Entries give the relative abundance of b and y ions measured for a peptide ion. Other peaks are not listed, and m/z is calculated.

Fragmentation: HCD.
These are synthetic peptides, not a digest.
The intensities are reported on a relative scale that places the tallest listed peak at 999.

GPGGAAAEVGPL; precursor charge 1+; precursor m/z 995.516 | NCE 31
(212.103 140) = b3;
(229.155 410) = y2;
(269.124 90) = b4;
(286.176 320) = y3;
(340.162 480) = b5;
(385.245 140) = y4;
(411.199 629) = b6;
(482.236 470) = b7;
(611.278 839) = b8;
(710.347 999) = b9;
(767.368 420) = b10

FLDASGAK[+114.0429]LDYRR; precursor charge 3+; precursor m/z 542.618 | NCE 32
(175.119 60) = y1;
(247.645 10) = y3²⁺;
(261.160 70) = b2;
(376.187 30) = b3;
(494.283 70) = y3;
(518.288 20) = y7²⁺;
(546.799 80) = y8²⁺;
(590.315 140) = y9²⁺;
(609.310 20) = y4;
(625.834 340) = y10²⁺;
(683.347 999) = y11²⁺;
(739.889 230) = y12²⁺

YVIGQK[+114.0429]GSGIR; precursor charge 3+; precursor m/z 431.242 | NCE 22
(175.119 20) = y1;
(263.139 220) = b2;
(345.224 20) = y3;
(366.212 30) = y6²⁺;
(376.223 10) = b3;
(402.224 10) = b6²⁺;
(430.241 50) = y7²⁺;
(430.735 20) = b7²⁺;
(432.257 40) = y4;
(458.752 240) = y8²⁺;
(489.278 150) = y5;
(515.294 999) = y9²⁺;
(564.828 110) = y10²⁺;
(731.416 40) = y6;
(916.496 40) = y8

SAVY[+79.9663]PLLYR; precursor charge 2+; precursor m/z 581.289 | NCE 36
(159.076 210) = b2;
(175.119 110) = y1;
(258.145 110) = b3;
(331.205 70) = y5²⁺;
(338.182 100) = y2;
(451.266 100) = y3;
(452.720 10) = y6²⁺;
(501.174 20) = b4;
(502.254 30) = y7²⁺;
(564.350 70) = y4;
(661.403 999) = y5;
(904.433 370) = y6;
(1003.501 130) = y7